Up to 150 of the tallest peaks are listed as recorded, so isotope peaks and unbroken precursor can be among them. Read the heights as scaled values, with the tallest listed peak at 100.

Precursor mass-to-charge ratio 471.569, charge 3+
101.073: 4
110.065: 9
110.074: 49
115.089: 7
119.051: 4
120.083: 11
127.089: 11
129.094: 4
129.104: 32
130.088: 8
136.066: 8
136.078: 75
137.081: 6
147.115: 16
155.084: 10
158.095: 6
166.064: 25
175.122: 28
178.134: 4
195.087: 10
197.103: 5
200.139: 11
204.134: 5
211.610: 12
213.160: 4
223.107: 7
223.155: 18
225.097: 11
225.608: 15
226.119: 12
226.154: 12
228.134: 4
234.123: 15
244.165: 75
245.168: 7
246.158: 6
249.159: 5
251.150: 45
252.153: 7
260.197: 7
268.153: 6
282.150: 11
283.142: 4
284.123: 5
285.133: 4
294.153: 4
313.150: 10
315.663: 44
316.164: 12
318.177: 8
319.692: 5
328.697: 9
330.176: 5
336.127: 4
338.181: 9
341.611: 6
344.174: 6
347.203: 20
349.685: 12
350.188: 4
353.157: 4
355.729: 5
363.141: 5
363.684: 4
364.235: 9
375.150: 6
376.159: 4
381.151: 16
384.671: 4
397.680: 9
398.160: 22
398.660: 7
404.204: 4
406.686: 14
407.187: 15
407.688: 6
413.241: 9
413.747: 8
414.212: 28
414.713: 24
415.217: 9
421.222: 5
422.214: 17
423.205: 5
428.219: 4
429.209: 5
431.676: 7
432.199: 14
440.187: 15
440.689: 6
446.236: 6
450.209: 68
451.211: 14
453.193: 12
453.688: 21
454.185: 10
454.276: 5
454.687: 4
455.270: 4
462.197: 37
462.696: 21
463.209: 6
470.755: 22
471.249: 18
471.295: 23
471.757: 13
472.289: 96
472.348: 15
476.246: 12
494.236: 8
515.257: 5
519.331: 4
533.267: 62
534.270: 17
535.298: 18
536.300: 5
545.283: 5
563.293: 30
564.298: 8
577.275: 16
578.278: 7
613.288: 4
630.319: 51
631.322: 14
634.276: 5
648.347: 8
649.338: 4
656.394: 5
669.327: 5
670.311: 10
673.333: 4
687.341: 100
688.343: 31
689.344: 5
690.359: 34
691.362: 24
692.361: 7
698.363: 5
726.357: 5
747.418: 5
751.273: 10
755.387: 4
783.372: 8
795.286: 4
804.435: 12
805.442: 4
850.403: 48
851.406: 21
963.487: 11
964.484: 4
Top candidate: PQSHLYGPGETAR
Reliability: fairly confident
Elemental formula: C61H93N19O20
Bonds covered: 11 of 12
Neutral mass: 1411.685 Da
Order not fixed by the main ion series: P1-Q2
Explained peaks: 136.078 imm(Y), 137.081 imm(Y) isotope, 158.095 y1-NH3, 175.122 y1, 197.103 internal SH-CO, 225.097 internal SH, 225.608 b4(2+), 226.119 b2, 246.158 y2, 282.150 b5(2+), 284.123 internal PGE, 313.150 b3, 315.663 y6(2+), 316.164 y6(2+) isotope, 330.176 y3-NH3, 338.181 internal SHL, 344.174 y7(2+), 347.203 y3, 353.157 internal QSH, 363.684 b6(2+), 414.212 internal HLY, 415.217 internal HLY isotope, 422.214 a4, 432.199 b4-H2O, 450.209 b4, 451.211 b4 isotope, 476.246 y4, 515.257 y5-H2O, 533.267 y5, 534.270 y5 isotope, 535.298 a5, 536.300 a5 isotope, 545.283 b5-H2O, 563.293 b5, 564.298 b5 isotope, 613.288 y6-NH3, 630.319 y6, 631.322 y6 isotope, 669.327 y7-H2O, 670.311 y7-NH3, 687.341 y7, 688.343 y7 isotope, 689.344 y7 2nd isotope, 698.363 a6, 726.357 b6, 755.387 a7, 783.372 b7, 850.403 y8, 851.406 y8 isotope, 963.487 y9, 964.484 y9 isotope
Looks chimeric with: IHLMQNGK (2+, m/z 470.76): 204.134 y2, 251.150 b2, 318.177 y3, 364.235 b3, 446.236 y4, 577.275 y5, 690.359 y6

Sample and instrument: The sample was prepared from Mus musculus. Conditions of this sample: material: whole brain; genotype: microglia-specific Grb2 knockout (Cx3cr1-Cre Grb2 fl/fl); health: hydrocephalus. Digestion enzyme: trypsin. MS/MS on Q Exactive Plus, fragmentation by HCD.